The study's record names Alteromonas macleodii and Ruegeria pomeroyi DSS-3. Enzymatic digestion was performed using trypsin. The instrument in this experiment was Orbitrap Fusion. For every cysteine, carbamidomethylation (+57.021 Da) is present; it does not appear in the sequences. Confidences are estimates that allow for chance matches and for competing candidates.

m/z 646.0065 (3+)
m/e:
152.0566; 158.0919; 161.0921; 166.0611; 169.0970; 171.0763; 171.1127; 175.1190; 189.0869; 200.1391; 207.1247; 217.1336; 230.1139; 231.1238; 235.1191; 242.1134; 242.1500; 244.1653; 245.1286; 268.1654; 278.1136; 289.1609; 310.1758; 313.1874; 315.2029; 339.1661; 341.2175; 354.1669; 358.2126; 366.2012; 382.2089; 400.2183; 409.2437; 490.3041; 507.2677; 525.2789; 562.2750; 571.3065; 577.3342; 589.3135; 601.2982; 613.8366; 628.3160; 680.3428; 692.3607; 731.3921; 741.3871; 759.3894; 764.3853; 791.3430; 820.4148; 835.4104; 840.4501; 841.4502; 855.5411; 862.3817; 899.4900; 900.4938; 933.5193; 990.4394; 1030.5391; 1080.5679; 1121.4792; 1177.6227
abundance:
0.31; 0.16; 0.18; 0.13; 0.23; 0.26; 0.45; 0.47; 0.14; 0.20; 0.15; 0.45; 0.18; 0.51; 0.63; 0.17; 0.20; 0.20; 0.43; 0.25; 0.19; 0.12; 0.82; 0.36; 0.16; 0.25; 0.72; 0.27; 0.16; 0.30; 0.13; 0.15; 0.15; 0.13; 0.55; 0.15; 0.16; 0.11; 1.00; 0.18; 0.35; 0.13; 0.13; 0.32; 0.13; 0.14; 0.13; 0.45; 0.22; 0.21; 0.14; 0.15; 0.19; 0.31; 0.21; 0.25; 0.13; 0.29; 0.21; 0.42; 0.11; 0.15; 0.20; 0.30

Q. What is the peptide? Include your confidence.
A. STAKHPHPFLQDPAVYK [0.99]

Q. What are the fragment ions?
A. y5 (577.33); y2 (310.18); b5-18 (507.27); b7 (759.39); internal-PFLQD (601.30); b12(2+) (680.34); y10 (1177.62); b2-18 (171.08); internal-PAV (268.17); b14(2+) (764.39); y10(2+) (589.31); a2 (161.09); b3-18 (242.11); internal-PFL (358.21); y9 (1080.57); y3 (409.24); b5 (525.28); a7 (731.39); b2 (189.09); y7 (820.41); y6 (692.36)

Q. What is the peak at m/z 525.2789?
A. That peak, m/z 525.2789, is b5: the first 5 residues (STAKH), charge 1+.

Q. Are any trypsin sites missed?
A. It contains 1, located after K4.

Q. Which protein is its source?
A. Peptide/opine/nickel uptake family ABC transporter, periplasmic substrate-binding protein (SPO2814, Q5LPN4, Ruegeria pomeroyi), residues 311 to 327.

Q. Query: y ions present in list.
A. y2, y3, y5, y6, y7, y9 and y10.